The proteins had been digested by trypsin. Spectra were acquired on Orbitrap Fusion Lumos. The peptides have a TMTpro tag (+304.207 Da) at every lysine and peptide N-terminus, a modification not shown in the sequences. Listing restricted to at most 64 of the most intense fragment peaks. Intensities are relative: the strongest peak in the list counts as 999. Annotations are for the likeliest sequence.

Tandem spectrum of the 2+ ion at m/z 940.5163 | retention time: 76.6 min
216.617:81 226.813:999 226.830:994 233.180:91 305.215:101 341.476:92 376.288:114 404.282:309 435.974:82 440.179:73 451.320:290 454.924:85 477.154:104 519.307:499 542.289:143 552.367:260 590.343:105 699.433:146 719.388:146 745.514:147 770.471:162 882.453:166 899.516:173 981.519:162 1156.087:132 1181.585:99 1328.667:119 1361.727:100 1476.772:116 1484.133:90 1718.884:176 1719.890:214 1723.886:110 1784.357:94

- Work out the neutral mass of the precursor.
  By the relation M = (m/z − 1.00728) × 2, M is 1879.018 Da.

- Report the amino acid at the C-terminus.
  That is lysine (K).

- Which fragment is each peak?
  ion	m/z
y1	451.320
y2	552.367
y3	699.433
y4	770.471
y5	899.516
y9	1361.727
b1	404.282
b2	519.307
b3	590.343
b4	719.388
b5	882.453
b6	981.519
b8	1181.585
b9	1328.667
a1	376.288
cleaved tag	305.215

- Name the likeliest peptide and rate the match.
  1. VN(deam)AEYVEAFTK - high

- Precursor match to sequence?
  Expected m/z 940.5185; deviation -2.3 ppm.

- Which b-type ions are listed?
  b1, b2, b3, b4, b5, b6, b8 and b9.